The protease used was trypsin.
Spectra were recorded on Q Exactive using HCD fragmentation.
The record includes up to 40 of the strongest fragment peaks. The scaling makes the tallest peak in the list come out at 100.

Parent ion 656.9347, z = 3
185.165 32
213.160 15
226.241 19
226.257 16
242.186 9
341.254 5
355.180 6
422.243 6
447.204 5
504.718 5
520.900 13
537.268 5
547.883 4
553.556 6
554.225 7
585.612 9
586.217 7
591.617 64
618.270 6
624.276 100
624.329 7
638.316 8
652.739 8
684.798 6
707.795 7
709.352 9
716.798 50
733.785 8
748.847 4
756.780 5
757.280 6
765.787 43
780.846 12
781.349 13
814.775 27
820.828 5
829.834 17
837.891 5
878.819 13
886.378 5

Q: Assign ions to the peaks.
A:
mz,ion
422.243,y3
537.268,y4
638.316,y5
709.352,y6
355.180,y6++
814.775,y13++
878.819,y14++
586.217,y14+++
213.160,b2
341.254,b3
447.204,y8-H3PO4++
504.718,y9-H3PO4++
652.739,y11-H3PO4++
765.787,y13-H3PO4++
829.834,y14-H3PO4++
886.378,y15-H3PO4++
185.165,a2
624.276,parent-H3PO4+++
242.186,LK internal

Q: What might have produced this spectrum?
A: VLKPES[Phospho]EDS[Phospho]DATDM[Oxidation]KK
Probability: 99%